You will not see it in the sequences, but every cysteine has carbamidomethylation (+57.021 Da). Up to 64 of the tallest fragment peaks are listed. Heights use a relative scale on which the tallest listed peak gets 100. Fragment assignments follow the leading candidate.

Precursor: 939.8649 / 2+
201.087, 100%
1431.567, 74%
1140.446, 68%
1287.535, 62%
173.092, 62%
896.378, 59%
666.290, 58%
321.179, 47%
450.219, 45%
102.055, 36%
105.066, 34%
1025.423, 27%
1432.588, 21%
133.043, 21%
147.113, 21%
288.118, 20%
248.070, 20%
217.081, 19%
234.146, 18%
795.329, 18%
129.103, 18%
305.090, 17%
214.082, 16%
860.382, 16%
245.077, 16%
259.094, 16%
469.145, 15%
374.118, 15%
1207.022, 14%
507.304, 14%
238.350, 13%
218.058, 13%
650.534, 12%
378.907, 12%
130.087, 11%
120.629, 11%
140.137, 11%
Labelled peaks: 102.055 [imm E]; 129.103 [y1-H2O]; 130.087 [y1-NH3]; 133.043 [imm C(cam)]; 147.113 [y1]; 173.092 [a2]; 201.087 [b2]; 217.081 [int ES]; 218.058 [int CG]; 234.146 [y2]; 245.077 [int DE]; 248.070 [int SC]; 259.094 [int EE]; 288.118 [b3]; 305.090 [int SCG]; 321.179 [y3]; 450.219 [y4]; 666.290 [y6]; 795.329 [y7]; 896.378 [y8]; 1025.423 [y9]; 1140.446 [y10]; 1287.535 [y11]; 1431.567 [y13]
Assignment: AESCGSFDETESEESSK, 99%
Precursor mass error: +2.3 ppm
Share of listed intensity explained: 81%
Observed mass: 1877.715 Da
Residues whose order the peaks leave open: A1-E2, G5-S6, S12-E13

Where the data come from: The sample was prepared from Homo sapiens. The sample: material: breast tumour tissue (FFPE) spiked with super-SILAC mix. enzyme=trypsin. Frag. method: HCD.